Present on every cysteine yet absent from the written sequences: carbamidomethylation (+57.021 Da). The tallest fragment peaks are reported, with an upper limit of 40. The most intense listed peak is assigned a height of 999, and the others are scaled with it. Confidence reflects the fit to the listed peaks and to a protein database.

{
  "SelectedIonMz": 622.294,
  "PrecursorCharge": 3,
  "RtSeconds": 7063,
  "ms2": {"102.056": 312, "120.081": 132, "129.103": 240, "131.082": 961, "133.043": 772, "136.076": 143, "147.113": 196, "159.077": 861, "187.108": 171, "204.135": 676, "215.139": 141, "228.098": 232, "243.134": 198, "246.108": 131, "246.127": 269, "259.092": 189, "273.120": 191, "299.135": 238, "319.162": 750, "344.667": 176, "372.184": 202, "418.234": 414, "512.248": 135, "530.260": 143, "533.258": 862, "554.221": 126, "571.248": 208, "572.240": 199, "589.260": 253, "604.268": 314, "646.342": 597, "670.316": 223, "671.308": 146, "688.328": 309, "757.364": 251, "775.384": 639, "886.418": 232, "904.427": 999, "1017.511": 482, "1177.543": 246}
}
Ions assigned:
mz,ion
904.427,y8
131.082,a2
533.258,y5
159.077,b2
133.043,imm. C(cam)
319.162,y3
204.135,y2
775.384,y7
646.342,y6
1017.511,y9
418.234,y4
102.056,imm. E
688.328,b8
589.260,b7
1177.543,y10
129.103,y1-H2O
299.135,b4-H2O
886.418,y8-H2O
228.098,b3-H2O
670.316,b8-H2O
571.248,b7-H2O
243.134,int IE
147.113,y1
273.120,int TGN
259.092,int EE
187.108,y2-NH3
215.139,int IE-CO
246.108,b3
Candidate peptides:
1) SASATGNVCIEEIDVDGK, confident
Mods: only the fixed ones
Monoisotopic mass: 1863.8520 Da
Explained intensity: 84%
From protein: Lamin-B1 (LMNB1, P20700)
Position in protein: 435-452
Species: Homo sapiens
Precursor neutral mass: 1863.860 Da
Residues whose order the peaks leave open: S1-A2, A4-N7

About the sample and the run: Sample origin: Homo sapiens. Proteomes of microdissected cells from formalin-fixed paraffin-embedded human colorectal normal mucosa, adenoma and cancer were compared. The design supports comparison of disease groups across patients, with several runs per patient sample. Sample details: material: colorectal tissue, microdissected cells (FFPE); clinical group: adenoma. Fragmented by HCD.